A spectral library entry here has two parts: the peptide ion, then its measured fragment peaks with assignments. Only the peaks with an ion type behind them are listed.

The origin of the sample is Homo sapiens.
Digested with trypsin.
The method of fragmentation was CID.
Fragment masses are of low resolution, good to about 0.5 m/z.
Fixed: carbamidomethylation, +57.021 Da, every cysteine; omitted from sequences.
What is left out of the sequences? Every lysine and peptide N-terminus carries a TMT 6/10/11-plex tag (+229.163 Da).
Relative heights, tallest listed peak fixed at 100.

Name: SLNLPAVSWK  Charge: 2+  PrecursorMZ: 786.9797
[
317.21   6 "b1"
376.30   17 "y1"
430.38   8 "b2"
544.28   53 "b3"
545.42   9 "b3 13C"
562.25   18 "y2"
629.34   27 "a4"
649.34   38 "y3"
650.38   8 "y3 13C"
657.34   74 "b4"
658.38   11 "b4 13C"
748.31   11 "y4"
778.07   37 "parent-H2O 2+"
825.41   12 "b6"
916.50   100 "y6"
917.70   33 "y6 13C"
924.47   23 "b7"
925.62   7 "b7 13C"
1011.60   14 "b8"
1029.60   13 "y7"
]
Probability correct: 99%

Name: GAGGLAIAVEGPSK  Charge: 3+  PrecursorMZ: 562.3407
[
280.81   19 "y3 2+"
376.27   45 "y1"
377.36   7 "y1 13C"
385.17   11 "b7 2+"
420.85   69 "b8 2+"
458.83   4 "y7 2+"
463.36   9 "y2"
464.23   3 "y2 13C"
470.45   100 "b9 2+"
534.95   98 "b10 2+"
617.34   62 "y4"
618.38   13 "y4 13C"
656.26   11 "b6"
746.31   16 "y5"
747.33   3 "y5 13C"
769.43   16 "b7"
770.47   4 "b7 13C"
840.29   20 "b8"
841.31   8 "b8 13C"
939.56   4 "b9"
1125.60   4 "b11"
]
Probability correct: 90%